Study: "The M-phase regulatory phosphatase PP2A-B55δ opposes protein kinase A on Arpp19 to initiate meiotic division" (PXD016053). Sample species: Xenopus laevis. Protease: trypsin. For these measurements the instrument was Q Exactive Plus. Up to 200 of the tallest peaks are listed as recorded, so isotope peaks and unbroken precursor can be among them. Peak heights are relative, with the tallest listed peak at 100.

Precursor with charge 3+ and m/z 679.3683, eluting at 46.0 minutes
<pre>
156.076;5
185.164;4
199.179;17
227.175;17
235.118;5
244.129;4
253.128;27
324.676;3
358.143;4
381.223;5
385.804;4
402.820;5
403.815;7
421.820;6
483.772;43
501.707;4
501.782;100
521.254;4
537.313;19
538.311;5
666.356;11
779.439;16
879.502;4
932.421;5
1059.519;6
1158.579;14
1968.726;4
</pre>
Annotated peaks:
| m/z | ion |
|---|---|
| 156.076 | y(1) |
| 253.128 | y(2) |
| 381.223 | y(3) |
| 537.313 | y(5) |
| 666.356 | y(6) |
| 779.439 | y(7) |
| 227.175 | b(2) |
| 1059.519 | b(9) |
| 1158.579 | b(10) |
| 235.118 | y(2)-H2O |
| 324.676 | y(6)-H2O^2 |
| 521.254 | b(9)-H2O^2 |
| 199.179 | a(2) |
| 244.129 | int DK |
| 358.143 | int PEM |
| 538.311 | y(5) 13C |
Peptide call: ILMDKPEMTVVLEGVKPH
Chance of being right: 99%
Could also be: none close
Elemental formula: C91H154N22O26S2
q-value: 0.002
Precursor neutral mass: 2035.083 Da
Residues the ladder does not order: M3-T9, G14-V15